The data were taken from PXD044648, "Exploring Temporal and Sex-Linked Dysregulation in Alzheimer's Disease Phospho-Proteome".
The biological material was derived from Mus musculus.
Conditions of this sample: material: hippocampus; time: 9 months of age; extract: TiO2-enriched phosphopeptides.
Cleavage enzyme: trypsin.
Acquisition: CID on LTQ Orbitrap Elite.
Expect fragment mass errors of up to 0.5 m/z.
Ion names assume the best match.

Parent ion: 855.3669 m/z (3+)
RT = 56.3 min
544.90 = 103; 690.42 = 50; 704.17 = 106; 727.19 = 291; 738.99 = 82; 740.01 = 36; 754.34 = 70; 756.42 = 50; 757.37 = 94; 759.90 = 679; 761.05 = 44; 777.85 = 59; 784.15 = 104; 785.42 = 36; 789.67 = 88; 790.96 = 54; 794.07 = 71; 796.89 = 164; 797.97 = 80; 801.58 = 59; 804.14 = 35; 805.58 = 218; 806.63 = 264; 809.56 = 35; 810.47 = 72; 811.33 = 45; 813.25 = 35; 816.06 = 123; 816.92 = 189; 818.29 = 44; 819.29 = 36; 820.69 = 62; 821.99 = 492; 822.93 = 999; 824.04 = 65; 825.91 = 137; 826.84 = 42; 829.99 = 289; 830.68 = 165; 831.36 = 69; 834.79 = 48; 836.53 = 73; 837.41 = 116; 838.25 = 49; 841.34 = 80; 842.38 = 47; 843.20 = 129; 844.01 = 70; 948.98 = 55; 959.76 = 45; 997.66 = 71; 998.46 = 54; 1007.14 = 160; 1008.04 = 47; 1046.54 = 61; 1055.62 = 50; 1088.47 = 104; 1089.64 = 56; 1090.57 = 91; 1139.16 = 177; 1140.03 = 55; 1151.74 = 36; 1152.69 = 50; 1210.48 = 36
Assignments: 1088.47 (y10); 544.90 (y10++); 784.15 (y14++); 841.34 (y15++ +D); 1007.14 (y18++ +PPH); 1090.57 (y19++ +S(+79.97)); 1139.16 (y20++ +P); 759.90 (y20+++); 821.99 (y22+++ +GE); 1210.48 (b11); 738.99 (b13++ +HE); 785.42 (b8-H3PO4); 822.93 (p-H3PO4+++); 1089.64 (y10 iso1)
Possible sequences: {"TGEPS(+79.97)PPHDVLHEPPDTVSDDDK": "85%"}
Formula: C105H159N28O45P | Calculated monoisotopic mass: 2563.0752 Da | Cleavages seen: 8 of 22 | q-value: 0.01 | From protein: RalA-binding protein 1 (Ralbp1, Q62172) | Position in protein: 44-66 | Species: Mus musculus